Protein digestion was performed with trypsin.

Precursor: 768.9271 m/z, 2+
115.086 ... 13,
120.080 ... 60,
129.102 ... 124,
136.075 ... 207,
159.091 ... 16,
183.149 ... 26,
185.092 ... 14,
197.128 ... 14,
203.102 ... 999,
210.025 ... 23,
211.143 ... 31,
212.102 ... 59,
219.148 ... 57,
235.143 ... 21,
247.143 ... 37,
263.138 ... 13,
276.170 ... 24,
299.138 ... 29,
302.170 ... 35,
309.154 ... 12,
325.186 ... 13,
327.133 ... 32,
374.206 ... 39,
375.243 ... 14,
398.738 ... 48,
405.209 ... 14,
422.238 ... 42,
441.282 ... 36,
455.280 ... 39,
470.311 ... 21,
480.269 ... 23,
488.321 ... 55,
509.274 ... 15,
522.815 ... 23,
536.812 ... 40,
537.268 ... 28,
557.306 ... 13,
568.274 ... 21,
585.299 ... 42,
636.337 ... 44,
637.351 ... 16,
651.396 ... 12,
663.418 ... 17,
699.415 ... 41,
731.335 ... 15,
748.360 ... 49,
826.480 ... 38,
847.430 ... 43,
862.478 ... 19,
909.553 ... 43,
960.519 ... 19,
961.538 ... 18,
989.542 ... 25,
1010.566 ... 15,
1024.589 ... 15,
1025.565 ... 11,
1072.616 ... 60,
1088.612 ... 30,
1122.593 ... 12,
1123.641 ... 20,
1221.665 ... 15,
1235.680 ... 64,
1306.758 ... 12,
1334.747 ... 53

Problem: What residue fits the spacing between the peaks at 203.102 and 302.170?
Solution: The difference is 99.068, which corresponds to valine (V), residue mass 99.068.

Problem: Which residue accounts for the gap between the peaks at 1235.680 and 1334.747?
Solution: Between the peaks lies a gap of 99.067, matching valine (V), for which the residue mass is 99.068.

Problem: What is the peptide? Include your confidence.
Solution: VFKLPNPLYYVPS
Assignment confidence: 0.99

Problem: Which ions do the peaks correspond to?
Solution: y2 at 203.102, y3 at 302.170, b2 at 247.143, b4 at 488.321, b6 at 699.415, b7 2+ at 398.738, b8 at 909.553, b8 2+ at 455.280, b9 at 1072.616, b9 2+ at 536.812, b10 at 1235.680, b11 at 1334.747, y2-H2O at 185.092, b4-H2O at 470.311, a2 at 219.148, a11 at 1306.758, internal LP-CO at 183.149, internal VP at 197.128, internal LP at 211.143, internal PN at 212.102, internal YV-CO at 235.143, internal YV at 263.138, internal FK at 276.170, internal YY-CO at 299.138, internal PNP at 309.154, internal LPN at 325.186, internal YY at 327.133, internal PLY at 374.206, internal LPNP at 422.238, internal PLYY at 537.268, internal PNPLY at 585.299, internal PLYYV at 636.337, internal PNPLYY at 748.360, F immonium at 120.080, Y immonium at 136.075

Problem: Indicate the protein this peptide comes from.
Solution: Vegetative storage protein 2 (VSP2, O82122), residues 253 to 265; number of other genes with the same peptide: 8.